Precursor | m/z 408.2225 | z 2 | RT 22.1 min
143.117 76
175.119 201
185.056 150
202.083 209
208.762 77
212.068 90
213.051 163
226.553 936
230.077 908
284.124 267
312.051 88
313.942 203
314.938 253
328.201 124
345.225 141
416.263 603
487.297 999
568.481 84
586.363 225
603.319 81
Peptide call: DNVAAGIR, 0.99
Mass error: +0.9 ppm
Protein's organism: Fervidobacterium islandicum
Neutral mass: 814.430 Da
Termini: one end was not made by the enzyme
Peaks accounted for:
mz,ion
175.12,y1 +R
345.23,y3 +GI
416.26,y4 +A
487.30,y5 +A
586.36,y6 +V
230.08,b2 +DN
328.20,y3-NH3
212.07,b2-H2O
213.05,b2-NH3
202.08,a2

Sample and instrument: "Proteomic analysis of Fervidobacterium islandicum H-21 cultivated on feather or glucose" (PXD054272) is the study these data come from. The sample analysed here came from Fervidobacterium islandicum. Sample details: strain: H-21; genome: CP126499. For digestion, trypsin was used. Tandem mass spectra were obtained on Orbitrap Exploris 480.